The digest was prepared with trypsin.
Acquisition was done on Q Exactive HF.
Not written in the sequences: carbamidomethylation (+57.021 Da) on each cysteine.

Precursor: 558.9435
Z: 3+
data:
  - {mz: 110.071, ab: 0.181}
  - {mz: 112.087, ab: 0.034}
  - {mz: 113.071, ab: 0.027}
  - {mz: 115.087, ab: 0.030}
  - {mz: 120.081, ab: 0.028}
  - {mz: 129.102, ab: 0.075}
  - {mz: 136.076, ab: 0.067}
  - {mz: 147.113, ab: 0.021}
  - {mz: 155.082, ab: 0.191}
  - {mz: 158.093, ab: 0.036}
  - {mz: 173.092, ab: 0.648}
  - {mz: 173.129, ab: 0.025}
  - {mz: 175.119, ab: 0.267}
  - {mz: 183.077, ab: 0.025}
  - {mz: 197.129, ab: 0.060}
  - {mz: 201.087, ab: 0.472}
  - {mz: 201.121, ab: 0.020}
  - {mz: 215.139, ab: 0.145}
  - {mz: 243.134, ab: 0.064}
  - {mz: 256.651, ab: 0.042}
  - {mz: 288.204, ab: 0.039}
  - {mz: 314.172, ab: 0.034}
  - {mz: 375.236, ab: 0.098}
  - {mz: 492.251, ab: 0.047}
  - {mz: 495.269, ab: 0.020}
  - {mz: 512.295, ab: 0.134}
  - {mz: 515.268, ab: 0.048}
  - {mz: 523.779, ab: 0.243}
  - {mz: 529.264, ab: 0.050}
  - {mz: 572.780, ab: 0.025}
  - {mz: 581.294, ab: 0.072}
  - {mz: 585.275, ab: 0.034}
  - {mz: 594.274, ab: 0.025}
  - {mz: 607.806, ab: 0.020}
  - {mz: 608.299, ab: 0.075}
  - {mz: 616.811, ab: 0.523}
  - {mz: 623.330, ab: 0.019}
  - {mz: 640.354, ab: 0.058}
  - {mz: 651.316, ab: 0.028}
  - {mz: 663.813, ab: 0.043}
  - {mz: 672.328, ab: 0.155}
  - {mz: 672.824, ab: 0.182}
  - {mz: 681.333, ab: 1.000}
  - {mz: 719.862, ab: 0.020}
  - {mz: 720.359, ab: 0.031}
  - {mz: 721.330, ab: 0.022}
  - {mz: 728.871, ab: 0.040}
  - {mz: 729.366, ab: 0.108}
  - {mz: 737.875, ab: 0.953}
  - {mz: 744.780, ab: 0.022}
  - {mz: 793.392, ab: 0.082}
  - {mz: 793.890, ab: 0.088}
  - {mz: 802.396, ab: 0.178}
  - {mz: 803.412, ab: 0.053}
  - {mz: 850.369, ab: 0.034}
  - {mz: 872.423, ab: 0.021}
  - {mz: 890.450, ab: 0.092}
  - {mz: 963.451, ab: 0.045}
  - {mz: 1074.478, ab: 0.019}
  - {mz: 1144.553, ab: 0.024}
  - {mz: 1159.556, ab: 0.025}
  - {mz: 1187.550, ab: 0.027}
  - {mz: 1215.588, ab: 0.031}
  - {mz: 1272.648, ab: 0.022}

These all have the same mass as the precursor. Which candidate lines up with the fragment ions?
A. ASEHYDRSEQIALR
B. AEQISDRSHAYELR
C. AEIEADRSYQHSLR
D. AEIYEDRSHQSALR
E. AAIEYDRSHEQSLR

Final answer: C, AEIEADRSYQHSLR.

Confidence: 99%
Assigned peaks: H immonium at 110.071; R-NH3 immonium at 112.087; Y immonium at 136.076; y1-NH3 at 158.093; a2 at 173.092; y1 at 175.119; b2-H2O at 183.077; b2 at 201.087; EI-CO internal at 215.139; EI internal at 243.134; y4(2+) at 256.651; y2 at 288.204; b3 at 314.172; y3 at 375.236; y12(3+) at 492.251; y4-NH3 at 495.269; y4 at 512.295; y8-NH3(2+) at 515.268; y8(2+) at 523.779; y9-NH3(2+) at 572.780; y9(2+) at 581.294; y10-H2O(2+) at 607.806; y10-NH3(2+) at 608.299; y10(2+) at 616.811; y5-NH3 at 623.330; y5 at 640.354; y11-H2O(2+) at 672.328; y11-NH3(2+) at 672.824; y11(2+) at 681.333; y12-H2O(2+) at 728.871; y12-NH3(2+) at 729.366; y12(2+) at 737.875; y13-H2O(2+) at 793.392; y13-NH3(2+) at 793.890; y13(2+) at 802.396; y6 at 803.412; y7 at 890.450; y9-NH3 at 1144.553; y10-NH3 at 1215.588